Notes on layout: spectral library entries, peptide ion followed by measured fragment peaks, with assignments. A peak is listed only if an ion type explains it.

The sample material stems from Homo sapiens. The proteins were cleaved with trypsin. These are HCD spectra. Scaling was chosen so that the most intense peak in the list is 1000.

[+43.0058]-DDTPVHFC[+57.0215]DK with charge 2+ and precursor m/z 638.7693
	110.072 | 571 H immonium
	129.102 | 265 y1-H2O
	130.087 | 223 y1-NH3
	131.045 | 153 a1
	147.113 | 291 y1
	159.040 | 348 b1
	262.139 | 92 y2
	274.067 | 312 b2
	422.169 | 253 y3
	451.714 | 417 y7²⁺
	502.237 | 266 y8²⁺
	569.240 | 442 y4
	706.300 | 647 y5
	756.313 | 173 internal PVHFC[+57.0215]D
	805.362 | 170 y6
	902.420 | 1000 y7
How sure: confident, 99%

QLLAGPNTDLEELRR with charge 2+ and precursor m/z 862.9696
	101.072 | 16 a1
	112.088 | 17 R-NH3 immonium
	175.119 | 125 y1
	214.155 | 79 a2
	224.139 | 18 b2-H2O
	242.150 | 98 b2
	337.224 | 17 b3-H2O
	338.208 | 36 b3-NH3
	355.234 | 70 b3
	426.270 | 23 b4
	428.178 | 16 internal PNTD
	444.304 | 40 y3
	573.347 | 35 y4
	621.826 | 39 y10²⁺
	650.336 | 52 y11²⁺
	685.855 | 39 y12²⁺
	742.397 | 59 y13²⁺
	798.452 | 16 y6-NH3
	798.938 | 20 y14²⁺
	799.445 | 22 y14²⁺ iso1
	815.474 | 161 y6
	853.964 | 340 prec-H2O²⁺
	854.458 | 1000 prec-NH3²⁺
	892.455 | 21 b9-H2O
	910.464 | 41 b9
	1225.620 | 24 y10-NH3
	1242.648 | 27 y10
	1282.641 | 42 y11-NH3
	1299.668 | 39 y11
	1353.681 | 30 y12-NH3
	1370.700 | 31 y12
	1550.822 | 28 b14
How sure: confident, 99%

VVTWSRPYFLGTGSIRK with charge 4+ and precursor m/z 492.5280
	147.113 | 128 y1
	171.149 | 739 a2
	199.144 | 188 b2
	560.354 | 350 y5
	590.324 | 207 y15³⁺
	661.403 | 191 y6
	700.407 | 220 y7-H2O
	718.422 | 1000 y7
	741.413 | 433 y13²⁺
	831.503 | 214 y8
	834.458 | 219 y14²⁺
How sure: confident, 99%

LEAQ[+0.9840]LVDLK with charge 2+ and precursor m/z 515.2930
	129.102 | 150 y1-H2O
	130.086 | 75 y1-NH3
	147.113 | 138 y1
	173.092 | 37 internal EA-CO
	183.077 | 54 internal EA-H2O
	201.087 | 109 internal EA
	215.139 | 1000 a2
	242.186 | 58 y2-H2O
	243.134 | 568 b2
	260.197 | 442 y2
	314.171 | 197 b3
	328.187 | 151 internal LVD
	330.129 | 29 internal EAQ[+0.9840]
	375.224 | 246 y3
	425.202 | 41 b4-H2O
	443.214 | 30 b4
	474.292 | 148 y4
	587.376 | 239 y5
	698.409 | 72 y6-H2O
	716.420 | 83 y6
	787.458 | 629 y7
	898.492 | 50 y8-H2O
	916.503 | 116 y8
How sure: confident, 99%

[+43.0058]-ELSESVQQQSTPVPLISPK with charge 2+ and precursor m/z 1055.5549
	173.056 | 115 b1
	227.174 | 98 internal LI
	244.166 | 254 y2
	286.140 | 105 b2
	331.198 | 669 y3
	355.160 | 81 b3-H2O
	373.171 | 234 b3
	444.281 | 78 y4
	484.203 | 112 b4-H2O
	571.238 | 396 b5-H2O
	654.417 | 1000 y6
	670.306 | 298 b6-H2O
	850.536 | 442 y8
	951.589 | 117 y9
	1038.626 | 337 y10
	1166.672 | 212 y11
	1277.697 | 94 y12-NH3
	1294.737 | 231 y12
	1405.760 | 173 y13-NH3
	1422.794 | 217 y13
	1423.786 | 290 y13 iso1
How sure: confident, 99%